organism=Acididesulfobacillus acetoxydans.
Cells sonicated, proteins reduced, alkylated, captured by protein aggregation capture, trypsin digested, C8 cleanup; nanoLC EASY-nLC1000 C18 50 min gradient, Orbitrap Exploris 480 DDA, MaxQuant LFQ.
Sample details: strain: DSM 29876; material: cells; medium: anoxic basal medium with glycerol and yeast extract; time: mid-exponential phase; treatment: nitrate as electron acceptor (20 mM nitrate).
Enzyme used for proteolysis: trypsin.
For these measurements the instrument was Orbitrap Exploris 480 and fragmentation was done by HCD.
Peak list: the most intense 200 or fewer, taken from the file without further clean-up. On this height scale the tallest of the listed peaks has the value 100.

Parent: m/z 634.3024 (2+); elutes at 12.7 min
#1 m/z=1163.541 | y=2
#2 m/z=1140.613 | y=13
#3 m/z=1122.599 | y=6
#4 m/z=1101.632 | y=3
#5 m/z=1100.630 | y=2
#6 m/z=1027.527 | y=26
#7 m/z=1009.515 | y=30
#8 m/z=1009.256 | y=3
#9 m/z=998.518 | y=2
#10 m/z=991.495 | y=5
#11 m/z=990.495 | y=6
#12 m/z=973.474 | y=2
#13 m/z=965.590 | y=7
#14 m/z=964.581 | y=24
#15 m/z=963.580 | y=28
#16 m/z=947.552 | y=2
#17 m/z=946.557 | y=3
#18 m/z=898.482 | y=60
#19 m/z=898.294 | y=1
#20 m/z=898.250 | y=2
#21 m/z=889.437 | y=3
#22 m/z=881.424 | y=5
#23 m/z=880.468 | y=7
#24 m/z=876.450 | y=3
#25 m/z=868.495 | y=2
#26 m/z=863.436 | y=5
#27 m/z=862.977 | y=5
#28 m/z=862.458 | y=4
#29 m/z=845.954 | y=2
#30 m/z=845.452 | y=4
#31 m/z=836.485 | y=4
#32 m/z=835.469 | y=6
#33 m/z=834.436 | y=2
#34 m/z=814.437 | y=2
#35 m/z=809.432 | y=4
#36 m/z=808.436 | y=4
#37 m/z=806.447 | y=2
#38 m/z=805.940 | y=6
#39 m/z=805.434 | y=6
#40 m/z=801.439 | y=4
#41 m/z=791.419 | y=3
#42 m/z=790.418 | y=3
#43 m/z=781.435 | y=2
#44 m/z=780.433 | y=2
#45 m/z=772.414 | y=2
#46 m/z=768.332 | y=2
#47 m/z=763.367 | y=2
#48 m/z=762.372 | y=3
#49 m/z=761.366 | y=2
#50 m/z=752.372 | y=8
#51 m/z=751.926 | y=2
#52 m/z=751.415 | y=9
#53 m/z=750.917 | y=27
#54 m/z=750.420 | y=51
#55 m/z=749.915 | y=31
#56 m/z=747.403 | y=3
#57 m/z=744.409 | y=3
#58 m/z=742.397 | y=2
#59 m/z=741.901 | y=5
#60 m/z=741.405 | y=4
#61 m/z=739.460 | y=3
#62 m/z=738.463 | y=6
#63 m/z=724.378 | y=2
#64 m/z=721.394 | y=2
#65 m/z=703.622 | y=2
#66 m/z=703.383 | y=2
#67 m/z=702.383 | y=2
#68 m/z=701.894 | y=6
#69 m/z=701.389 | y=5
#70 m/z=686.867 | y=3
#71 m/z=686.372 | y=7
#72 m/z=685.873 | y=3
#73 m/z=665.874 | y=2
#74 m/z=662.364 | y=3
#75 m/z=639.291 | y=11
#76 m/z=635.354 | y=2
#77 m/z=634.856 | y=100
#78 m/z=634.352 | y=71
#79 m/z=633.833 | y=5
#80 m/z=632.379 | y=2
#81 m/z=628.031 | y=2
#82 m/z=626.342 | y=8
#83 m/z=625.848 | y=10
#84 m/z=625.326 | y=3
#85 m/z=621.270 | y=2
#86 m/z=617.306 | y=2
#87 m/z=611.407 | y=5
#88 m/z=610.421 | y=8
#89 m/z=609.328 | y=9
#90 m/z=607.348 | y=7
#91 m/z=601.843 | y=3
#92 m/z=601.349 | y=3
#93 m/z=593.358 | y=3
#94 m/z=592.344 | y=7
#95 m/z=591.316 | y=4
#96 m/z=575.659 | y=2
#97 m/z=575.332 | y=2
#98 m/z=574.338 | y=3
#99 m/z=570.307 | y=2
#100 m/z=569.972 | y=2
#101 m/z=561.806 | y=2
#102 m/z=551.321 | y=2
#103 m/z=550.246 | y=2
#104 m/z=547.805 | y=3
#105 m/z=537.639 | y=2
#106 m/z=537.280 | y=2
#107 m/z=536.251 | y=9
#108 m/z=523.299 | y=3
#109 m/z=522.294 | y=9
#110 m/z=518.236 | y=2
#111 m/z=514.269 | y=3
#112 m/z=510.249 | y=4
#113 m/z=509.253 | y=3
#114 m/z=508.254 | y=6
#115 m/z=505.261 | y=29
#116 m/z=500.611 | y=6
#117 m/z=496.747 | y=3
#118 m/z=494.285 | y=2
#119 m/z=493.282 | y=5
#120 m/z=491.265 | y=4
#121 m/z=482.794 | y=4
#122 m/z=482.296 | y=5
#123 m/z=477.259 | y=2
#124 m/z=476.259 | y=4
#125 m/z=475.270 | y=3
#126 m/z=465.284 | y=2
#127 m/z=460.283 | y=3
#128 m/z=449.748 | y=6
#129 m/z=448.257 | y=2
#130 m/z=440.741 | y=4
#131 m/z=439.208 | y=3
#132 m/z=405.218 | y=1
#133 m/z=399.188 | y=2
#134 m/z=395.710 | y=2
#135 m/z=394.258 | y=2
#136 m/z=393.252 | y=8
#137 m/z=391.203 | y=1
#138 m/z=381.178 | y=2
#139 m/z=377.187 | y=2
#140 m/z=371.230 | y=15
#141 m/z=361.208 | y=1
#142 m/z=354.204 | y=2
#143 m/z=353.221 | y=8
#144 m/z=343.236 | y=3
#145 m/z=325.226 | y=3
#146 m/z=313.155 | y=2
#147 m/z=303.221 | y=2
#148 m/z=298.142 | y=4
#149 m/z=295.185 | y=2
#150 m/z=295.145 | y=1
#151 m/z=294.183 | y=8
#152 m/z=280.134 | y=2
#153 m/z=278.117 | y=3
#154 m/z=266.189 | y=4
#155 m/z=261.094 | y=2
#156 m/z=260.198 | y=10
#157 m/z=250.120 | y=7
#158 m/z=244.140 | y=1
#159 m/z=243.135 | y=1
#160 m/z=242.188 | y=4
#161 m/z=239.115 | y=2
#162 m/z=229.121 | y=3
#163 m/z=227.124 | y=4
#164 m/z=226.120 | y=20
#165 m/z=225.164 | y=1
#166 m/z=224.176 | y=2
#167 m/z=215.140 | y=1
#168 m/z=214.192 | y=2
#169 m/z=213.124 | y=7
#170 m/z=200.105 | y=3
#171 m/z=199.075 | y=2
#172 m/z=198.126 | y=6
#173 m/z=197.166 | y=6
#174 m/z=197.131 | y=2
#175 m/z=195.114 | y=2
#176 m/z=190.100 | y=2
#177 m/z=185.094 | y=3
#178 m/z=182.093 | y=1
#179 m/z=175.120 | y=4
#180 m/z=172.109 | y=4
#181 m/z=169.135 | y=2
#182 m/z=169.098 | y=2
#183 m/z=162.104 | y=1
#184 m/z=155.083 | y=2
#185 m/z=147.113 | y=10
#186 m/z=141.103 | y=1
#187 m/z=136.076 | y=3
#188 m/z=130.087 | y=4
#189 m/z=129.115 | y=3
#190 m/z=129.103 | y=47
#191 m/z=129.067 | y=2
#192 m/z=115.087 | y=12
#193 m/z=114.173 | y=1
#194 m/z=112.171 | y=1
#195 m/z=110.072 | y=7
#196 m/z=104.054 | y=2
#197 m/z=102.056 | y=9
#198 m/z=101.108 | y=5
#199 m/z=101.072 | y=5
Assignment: NYNEDGTLVSR
Confidence in the match: 90%
Lower-ranked matches: none
PTMs: none | Chemical formula: C52H82N16O21 | Monoisotopic mass: 1266.5840 Da | Intensity explained: 4% | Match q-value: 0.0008 | Neutral mass: 1266.590 Da | Order not shown by the fragments: N1-Y2, G6-S10
Interpreted peaks:
m/z 102.056: Imm-E
m/z 250.120: a(2)
m/z 990.495: y(9)
m/z 991.495: y(9) M+1
m/z 175.120: y(1)
m/z 747.403: y(7)
m/z 876.450: y(8)
m/z 129.115: Imm-R
m/z 278.117: b(2)
m/z 136.076: Imm-Y
m/z 973.474: y(9)-17
m/z 632.379: y(6)
Further peaks fit a co-eluting peptide: KIEPGHFAEIK/2 at m/z 634.86, with y(1) 147.113, b(2) 242.188, y(2) 260.198, b(3) 371.230, y(4) 460.283, y(5) 607.348, b(6) 662.364, y(6) 744.409, b(7) 809.432, y(8) 898.482, b(9) 1009.515, y(9) 1027.527, b(10) 1122.599, y(10) 1140.613